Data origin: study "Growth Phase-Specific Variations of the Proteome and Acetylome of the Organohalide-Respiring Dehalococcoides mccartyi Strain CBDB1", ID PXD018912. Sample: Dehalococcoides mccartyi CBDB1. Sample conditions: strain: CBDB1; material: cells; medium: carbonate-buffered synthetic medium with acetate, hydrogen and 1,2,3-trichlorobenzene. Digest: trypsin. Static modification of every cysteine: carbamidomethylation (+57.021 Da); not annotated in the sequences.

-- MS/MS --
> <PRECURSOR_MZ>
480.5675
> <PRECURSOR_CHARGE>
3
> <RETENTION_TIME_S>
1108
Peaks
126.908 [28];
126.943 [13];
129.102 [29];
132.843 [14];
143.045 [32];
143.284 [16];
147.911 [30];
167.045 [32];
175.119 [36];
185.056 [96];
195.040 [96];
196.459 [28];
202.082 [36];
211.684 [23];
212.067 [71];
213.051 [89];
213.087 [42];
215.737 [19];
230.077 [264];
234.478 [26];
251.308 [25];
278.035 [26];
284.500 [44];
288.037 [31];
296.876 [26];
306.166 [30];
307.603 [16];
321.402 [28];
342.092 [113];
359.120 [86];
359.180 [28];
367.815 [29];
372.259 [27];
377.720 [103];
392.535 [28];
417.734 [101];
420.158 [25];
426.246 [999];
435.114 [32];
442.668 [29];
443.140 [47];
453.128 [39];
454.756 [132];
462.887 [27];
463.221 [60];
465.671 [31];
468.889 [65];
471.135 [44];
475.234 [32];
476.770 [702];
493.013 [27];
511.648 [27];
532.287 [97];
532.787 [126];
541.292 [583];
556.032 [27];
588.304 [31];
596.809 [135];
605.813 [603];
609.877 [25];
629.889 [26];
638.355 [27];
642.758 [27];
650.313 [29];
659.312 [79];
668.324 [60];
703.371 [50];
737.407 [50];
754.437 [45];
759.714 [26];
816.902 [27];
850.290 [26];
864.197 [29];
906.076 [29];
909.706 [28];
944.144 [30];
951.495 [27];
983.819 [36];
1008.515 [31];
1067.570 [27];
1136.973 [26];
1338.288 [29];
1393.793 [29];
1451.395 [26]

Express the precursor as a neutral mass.
The neutral mass is 1438.681 Da, from (m/z − 1.00728) × 3.

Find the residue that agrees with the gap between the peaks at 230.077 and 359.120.
The spacing of 129.043 matches glutamate (E), whose residue mass is 129.043.

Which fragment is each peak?
y8 2+ (426.246), y9 2+ (476.770), y11 2+ (605.813), y10 2+ (541.292), b2 (230.077), y11-H2O 2+ (596.809), y10-H2O 2+ M+1 (532.787), b3-NH3 (342.092), y7 2+ (377.720), y8-NH3 2+ (417.734), y10-H2O 2+ (532.287), b2-NH3 (213.051), b3 (359.120), b2-H2O (212.067), y7-NH3 (737.407), y7 (754.437), b4-NH3 (471.135), a2 (202.082), y1 (175.119)

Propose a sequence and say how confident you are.
1) DNEETPPSARPAR (very high)

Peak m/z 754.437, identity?
m/z 754.437 is y7: the last 7 residues (PSARPAR), charge 1+.

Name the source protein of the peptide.
ABC transporter associated protein with signal peptide, putative periplasmic substrate binding subunit (cbdbA772, A0A916KMB8), residues 142 to 154.